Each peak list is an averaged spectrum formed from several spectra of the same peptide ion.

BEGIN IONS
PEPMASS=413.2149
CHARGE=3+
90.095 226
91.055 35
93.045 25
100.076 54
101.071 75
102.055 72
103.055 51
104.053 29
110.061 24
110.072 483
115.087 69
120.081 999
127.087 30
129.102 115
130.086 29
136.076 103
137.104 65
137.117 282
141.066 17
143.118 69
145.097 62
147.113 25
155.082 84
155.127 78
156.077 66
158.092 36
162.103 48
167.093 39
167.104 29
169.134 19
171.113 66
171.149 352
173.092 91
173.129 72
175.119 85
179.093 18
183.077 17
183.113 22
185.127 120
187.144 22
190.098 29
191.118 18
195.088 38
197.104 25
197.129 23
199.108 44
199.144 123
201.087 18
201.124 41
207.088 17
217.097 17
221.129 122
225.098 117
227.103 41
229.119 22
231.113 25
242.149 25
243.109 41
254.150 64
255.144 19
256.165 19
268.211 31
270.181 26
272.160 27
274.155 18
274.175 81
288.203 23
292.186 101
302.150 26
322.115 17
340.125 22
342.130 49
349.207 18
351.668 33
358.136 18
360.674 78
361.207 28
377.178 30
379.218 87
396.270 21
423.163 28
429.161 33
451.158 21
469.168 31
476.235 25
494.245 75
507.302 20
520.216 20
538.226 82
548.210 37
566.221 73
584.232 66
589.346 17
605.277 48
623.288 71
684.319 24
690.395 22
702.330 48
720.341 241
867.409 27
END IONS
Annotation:
* 102.055 = imm(E)
* 110.072 = imm(H)
* 120.081 = imm(F)
* 137.117 = y1-H2O
* 143.118 = VA-CO internal
* 145.097 = AT-CO internal
* 155.082 = AT-H2O internal
* 155.127 = y1
* 171.113 = VA internal
* 171.149 = a2
* 173.092 = AT internal
* 197.104 = SH-CO internal
* 199.108 = PE-CO internal
* 199.144 = b2
* 207.088 = SH-H2O internal
* 225.098 = SH internal
* 227.103 = PE internal
* 254.150 = VAT-H2O internal
* 270.181 = b3
* 272.160 = VAT internal
* 274.175 = y2-H2O
* 292.186 = y2
* 322.115 = DSH-H2O internal
* 340.125 = DSH internal
* 342.130 = PED internal
* 351.668 = y6-H2O++
* 360.674 = y6++
* 361.207 = y3-H2O
* 379.218 = y3
* 429.161 = PEDS internal
* 469.168 = EDSH internal
* 476.235 = y4-H2O
* 494.245 = y4
* 566.221 = PEDSH internal
* 605.277 = y5-H2O
* 623.288 = y5
* 702.330 = y6-H2O
* 720.341 = y6
* 867.409 = y7
Proposed sequence: VVATFPEDSHK(+8)
Confidence: high, 99%
Chemical formula: C49[13C]6H84N12[15N]2O18
Monoisotopic mass: 1236.6230 Da
Explained intensity: 63%
From protein: Molybdate-binding protein ModA (modA, P37329)
Species: Escherichia coli

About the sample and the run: Species of origin: Escherichia coli. The peptide ions were fragmented by HCD.